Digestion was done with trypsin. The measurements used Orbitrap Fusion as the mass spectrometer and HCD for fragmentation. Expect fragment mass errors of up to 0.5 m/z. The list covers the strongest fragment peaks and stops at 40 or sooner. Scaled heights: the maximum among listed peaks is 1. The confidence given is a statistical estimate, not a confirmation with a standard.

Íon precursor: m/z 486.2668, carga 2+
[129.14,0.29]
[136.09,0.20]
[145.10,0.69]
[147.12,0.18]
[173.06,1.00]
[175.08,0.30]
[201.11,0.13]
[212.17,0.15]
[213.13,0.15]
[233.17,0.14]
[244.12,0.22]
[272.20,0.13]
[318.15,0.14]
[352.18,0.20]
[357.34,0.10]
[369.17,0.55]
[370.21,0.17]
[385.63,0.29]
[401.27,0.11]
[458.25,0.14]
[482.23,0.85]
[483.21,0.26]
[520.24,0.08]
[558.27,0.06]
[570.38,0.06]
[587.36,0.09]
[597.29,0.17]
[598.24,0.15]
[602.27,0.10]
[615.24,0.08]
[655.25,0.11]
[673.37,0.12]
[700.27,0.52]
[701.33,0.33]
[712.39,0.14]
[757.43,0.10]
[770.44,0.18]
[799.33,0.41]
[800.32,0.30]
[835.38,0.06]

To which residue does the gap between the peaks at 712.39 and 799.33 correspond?
A residue mass of 87.03, that of serine (S), matches the observed gap of 86.94.

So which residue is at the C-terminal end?
Arginine, symbol R.

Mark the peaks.
175.08  y1
712.39  y6
799.33  y7
173.06  b2
570.38  b6
272.20  y2-NH3
145.10  a2

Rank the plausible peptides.
  ATSNPVLNR (prob. 99%)